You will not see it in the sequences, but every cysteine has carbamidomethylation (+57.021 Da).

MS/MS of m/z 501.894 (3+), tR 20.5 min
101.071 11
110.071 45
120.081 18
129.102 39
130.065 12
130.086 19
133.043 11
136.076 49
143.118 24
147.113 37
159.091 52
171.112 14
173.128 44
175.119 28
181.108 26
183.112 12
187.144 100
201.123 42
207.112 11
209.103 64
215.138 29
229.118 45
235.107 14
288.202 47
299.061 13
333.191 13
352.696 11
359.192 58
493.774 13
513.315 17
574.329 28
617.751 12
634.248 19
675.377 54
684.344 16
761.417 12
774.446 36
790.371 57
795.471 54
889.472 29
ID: VAVHGGYWCDPDK
How sure: 99%
Alternatives: n/a
Modified residues: only the fixed ones; Matched intensity: 32%; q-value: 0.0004; Precursor neutral mass: 1502.660 Da; Order not shown by the fragments: V1-A2, H4-Y7, C9-D10, P11-D12
Matched peaks:
| m/z | ion |
|---|---|
| 147.113 | y1 +K |
| 359.192 | y3 +PD |
| 634.248 | y5 +CD |
| 617.751 | y10^2 |
| 171.112 | b2 +VA |
| 684.344 | b7 |
| 129.102 | y1-H2O |
| 130.086 | y1-NH3 |
| 143.118 | a2 |
| 110.071 | imm(H) |
| 133.043 | imm(C(cam)) |
| 136.076 | imm(Y) |
| 159.091 | imm(W) |
Probable co-eluting peptide: IDVTSQIAR/2 at m/z 501.78, with y1 175.119, b2 229.118, y5 574.329, y6 675.377, y7 774.446, y8 889.472

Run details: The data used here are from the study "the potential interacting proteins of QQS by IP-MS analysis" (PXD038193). Sample from Arabidopsis thaliana. Anthers at flower stages 12-15 were collected; proteins were immunoprecipitated via the FLAG or GFP tag and analysed by LC-MS/MS on an LTQ instrument. The protein sample was treated with trypsin for digestion. Instrument: LTQ (fragmentation by HCD).